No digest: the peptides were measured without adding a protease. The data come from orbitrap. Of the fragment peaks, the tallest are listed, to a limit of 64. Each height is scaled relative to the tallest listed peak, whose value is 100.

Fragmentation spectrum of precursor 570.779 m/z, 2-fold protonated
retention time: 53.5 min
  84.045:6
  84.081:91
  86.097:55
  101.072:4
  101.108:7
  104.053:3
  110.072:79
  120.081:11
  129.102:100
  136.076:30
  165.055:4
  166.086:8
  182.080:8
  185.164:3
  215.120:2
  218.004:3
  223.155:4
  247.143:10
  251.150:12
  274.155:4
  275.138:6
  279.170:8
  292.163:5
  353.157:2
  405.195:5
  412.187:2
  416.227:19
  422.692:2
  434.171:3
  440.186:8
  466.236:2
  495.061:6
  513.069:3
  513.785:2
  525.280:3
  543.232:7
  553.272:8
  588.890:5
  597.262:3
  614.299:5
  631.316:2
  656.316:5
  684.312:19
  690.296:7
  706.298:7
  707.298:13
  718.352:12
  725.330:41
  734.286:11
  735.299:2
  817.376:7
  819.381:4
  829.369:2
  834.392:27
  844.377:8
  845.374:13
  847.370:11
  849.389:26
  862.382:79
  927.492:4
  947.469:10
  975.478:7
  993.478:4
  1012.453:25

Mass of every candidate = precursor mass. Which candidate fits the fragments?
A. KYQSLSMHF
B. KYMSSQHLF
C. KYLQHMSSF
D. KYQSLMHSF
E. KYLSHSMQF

(B)

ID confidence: 99%
Peak labels: imm. Q-NH3 84.045, imm. K-NH3 84.081, imm. L/I 86.097, imm. Q 101.072, a1+ 101.108, imm. M 104.053, imm. H 110.072, imm. F 120.081, imm. Y 136.076, y1+ 166.086, int HL-CO 223.155, int HL 251.150, b2-H2O+ 274.155, b2-NH3+ 275.138, y2+ 279.170, b2+ 292.163, int SQH 353.157, b3-H2O+ 405.195, y3+ 416.227, b7-H2O++ 422.692, int MSSQ 434.171, int SSQH 440.186, int SQHL 466.236, b5+ 597.262, y5-NH3+ 614.299, y5+ 631.316, y6+ 718.352, b6+ 725.330, a7+ 834.392, b7-H2O+ 844.377, y7+ 849.389, b7+ 862.382, a8+ 947.469, b8+ 975.478, y8+ 1012.453